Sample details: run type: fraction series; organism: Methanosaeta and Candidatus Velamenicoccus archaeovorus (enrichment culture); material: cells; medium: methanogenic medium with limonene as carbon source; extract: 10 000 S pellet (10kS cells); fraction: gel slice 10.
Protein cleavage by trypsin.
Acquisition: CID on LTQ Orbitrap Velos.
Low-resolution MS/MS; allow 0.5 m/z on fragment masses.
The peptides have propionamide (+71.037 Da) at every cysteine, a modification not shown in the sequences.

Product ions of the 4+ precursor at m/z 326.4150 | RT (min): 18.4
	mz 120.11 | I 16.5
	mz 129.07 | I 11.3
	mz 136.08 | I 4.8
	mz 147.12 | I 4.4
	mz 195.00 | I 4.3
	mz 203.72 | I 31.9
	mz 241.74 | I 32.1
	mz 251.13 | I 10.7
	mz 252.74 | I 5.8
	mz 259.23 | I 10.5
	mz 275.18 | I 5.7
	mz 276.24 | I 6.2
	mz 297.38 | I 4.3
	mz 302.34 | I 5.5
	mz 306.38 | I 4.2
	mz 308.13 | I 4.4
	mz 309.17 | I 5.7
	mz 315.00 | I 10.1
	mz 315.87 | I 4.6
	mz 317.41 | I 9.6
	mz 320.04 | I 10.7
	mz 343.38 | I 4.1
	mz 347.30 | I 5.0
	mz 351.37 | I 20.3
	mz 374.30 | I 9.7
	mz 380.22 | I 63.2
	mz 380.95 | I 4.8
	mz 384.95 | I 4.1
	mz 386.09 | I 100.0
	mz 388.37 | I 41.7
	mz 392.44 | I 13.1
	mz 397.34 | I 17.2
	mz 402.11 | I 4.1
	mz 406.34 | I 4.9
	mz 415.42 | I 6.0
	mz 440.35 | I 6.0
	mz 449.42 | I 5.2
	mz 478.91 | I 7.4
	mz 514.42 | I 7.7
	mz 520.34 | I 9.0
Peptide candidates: {"FKAYEEEMKK": "99%"}
Mods: none
Molecular formula: C59H91N13O18S
Calculated monoisotopic mass: 1301.6326 Da
Mass error: -1.3 ppm
Bonds covered: 8 of 9
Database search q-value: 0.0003
Residues the ladder does not order: none
Peak annotations: 120.11 [F immonium] | 129.07 [y1-H2O] | 136.08 [Y immonium] | 147.12 [y1] | 203.72 [y3^2+] | 275.18 [y2] | 276.24 [b2] | 320.04 [b5^2+] | 347.30 [b3] | 386.09 [y9^3+] | 388.37 [y3-H2O or y6-H2O^2+] | 397.34 [y6^2+] | 406.34 [y3] | 449.42 [b7^2+] | 478.91 [y7^2+] | 514.42 [y8^2+]